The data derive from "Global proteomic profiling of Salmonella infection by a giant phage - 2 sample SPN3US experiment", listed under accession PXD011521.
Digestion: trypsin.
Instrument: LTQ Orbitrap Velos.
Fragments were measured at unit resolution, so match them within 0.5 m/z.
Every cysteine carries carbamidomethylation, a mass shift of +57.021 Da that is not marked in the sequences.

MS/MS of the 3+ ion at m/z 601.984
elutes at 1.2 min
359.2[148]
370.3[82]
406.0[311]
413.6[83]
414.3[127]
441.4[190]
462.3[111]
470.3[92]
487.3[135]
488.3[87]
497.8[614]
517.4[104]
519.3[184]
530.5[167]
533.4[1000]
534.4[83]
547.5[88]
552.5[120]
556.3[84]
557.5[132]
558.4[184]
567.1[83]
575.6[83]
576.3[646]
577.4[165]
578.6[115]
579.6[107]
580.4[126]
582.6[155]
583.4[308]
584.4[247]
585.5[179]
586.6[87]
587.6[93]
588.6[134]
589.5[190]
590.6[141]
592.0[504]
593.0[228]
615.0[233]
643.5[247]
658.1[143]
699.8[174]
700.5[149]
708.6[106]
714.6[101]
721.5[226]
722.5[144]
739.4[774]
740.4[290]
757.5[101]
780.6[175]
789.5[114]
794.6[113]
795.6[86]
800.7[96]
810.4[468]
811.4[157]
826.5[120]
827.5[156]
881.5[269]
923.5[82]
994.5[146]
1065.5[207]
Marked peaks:
y11++ or b11++ 533.4
y7+ or b7+ 739.4
y6+ 576.3
y10++ or b10++ 497.8
y8+ or b8+ 810.4
b9+ 881.5
b13++ 643.5
b12++ 615.0
y11+ or b11+ 1065.5
b9++ 441.4
y5+ 519.3
y6+ iso1 577.4
y10+ or b10+ 994.5
y16++ 789.5
y9++ 462.3
b15++ 757.5
y9+ 923.5
Possible sequences:
- LLNEPTAAAIAYGLDSGK (confidence 99%)
PTMs: none | Calculated mass: 1802.9414 Da | Intensity explained: 44% | Precursor neutral mass: 1802.930 Da | Residues whose order the peaks leave open: N3-A9, I10-Y12, L14-D15, S16-K18